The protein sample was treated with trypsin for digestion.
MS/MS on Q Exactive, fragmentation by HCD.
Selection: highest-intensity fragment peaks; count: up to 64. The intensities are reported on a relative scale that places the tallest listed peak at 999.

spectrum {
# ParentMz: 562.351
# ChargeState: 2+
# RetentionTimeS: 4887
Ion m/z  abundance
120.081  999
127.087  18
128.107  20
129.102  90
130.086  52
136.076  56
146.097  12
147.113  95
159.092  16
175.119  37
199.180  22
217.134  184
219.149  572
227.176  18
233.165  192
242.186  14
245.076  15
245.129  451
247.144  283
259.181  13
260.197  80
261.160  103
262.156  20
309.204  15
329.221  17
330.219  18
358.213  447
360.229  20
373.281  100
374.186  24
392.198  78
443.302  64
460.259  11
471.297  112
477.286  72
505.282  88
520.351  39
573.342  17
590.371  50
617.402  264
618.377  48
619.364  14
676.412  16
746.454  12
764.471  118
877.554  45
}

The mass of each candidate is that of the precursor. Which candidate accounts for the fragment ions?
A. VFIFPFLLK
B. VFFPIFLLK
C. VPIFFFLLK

Option A.

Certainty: 0.99
Peaks accounted for: y1 (147.113), y2 (260.197), y3 (373.281), y4 (520.351), y5 (617.402), y5^2 (309.204), y6 (764.471), y7 (877.554), b2 (247.144), b3 (360.229), y1-18 (129.102), y1-17 (130.086), y2-18 (242.186), a2 (219.149), internal LL-28 (199.180), internal FP-28 (217.134), internal LL (227.176), internal FI-28 (233.165), internal FP (245.129), internal FI (261.160), internal IFP (358.213), internal FPF (392.198), internal PFLL (471.297), internal FIFP (505.282), imm(F) (120.081)